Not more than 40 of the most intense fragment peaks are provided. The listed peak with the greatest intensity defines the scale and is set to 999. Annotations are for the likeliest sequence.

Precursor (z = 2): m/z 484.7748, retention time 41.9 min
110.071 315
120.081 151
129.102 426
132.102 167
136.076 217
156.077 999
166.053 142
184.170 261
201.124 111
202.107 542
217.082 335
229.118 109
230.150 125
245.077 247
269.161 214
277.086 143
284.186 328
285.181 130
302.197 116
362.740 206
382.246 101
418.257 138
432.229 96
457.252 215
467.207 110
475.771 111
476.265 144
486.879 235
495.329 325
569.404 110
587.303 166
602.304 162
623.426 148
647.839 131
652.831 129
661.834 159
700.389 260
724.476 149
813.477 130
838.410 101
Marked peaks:
156.077,y1+
269.161,y2+
382.246,y3+
495.329,y4+
623.426,y5+
724.476,y6+
362.740,y6++
245.077,b2+
587.303,b5+
700.389,b6+
813.477,b7+
418.257,y7-H2O++
217.082,a2+
475.771,parent-H2O++
476.265,parent-NH3++
230.150,int TK
110.071,imm. H
Call: DETKIILH [99%]
Error: +1.2 ppm
Explained intensity: 49%
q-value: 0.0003
Protein: Synaptobrevin homolog YKT6 (YKT6, O15498)
Residues: 147-154
Protein's organism: Homo sapiens
Order not fixed by the main ion series: D1-E2

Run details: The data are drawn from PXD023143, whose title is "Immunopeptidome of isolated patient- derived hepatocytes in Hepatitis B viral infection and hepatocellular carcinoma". The analysed material came from Homo sapiens. Recorded for this sample: extract: HLA-I bound peptides (immunoprecipitation). Take into account that no protease digestion was applied to these peptides. MS2 spectra: HCD, acquired on Orbitrap Fusion Lumos.